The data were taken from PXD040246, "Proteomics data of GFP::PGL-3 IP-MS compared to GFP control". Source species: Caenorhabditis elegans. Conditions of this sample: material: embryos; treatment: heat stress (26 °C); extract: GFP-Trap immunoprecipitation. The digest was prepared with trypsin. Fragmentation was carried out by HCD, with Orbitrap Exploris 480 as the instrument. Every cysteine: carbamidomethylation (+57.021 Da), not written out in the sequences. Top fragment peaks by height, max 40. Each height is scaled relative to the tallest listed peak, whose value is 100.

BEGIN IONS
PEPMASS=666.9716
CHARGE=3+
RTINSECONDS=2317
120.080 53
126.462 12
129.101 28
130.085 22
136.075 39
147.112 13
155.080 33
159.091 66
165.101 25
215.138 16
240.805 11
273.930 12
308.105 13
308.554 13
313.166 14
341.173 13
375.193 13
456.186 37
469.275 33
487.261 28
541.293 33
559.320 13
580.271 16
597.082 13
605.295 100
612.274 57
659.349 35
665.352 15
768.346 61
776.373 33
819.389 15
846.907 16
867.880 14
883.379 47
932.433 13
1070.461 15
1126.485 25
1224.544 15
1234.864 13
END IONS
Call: FCKPGSVPGWDYPDM[Oxidation]VK (90%)
PTMs: oxidation on M15
Cleavages seen: 7 of 16
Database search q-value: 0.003
Species: Caenorhabditis elegans
Annotated peaks: 605.30 [y5]; 159.09 [imm. W]; 768.35 [y6]; 612.27 [y10++]; 120.08 [imm. F]; 883.38 [y7]; 136.08 [imm. Y]; 456.19 [internal PGWD]; 541.29 [y5-CH4SO]; 155.08 [internal PG]; 776.37 [b7]; 129.10 [y1-H2O]; 1126.49 [y9]; 130.09 [y1-NH3]; 580.27 [y10-CH4SO++]; 819.39 [y7-CH4SO]; 147.11 [y1]; 308.11 [b2]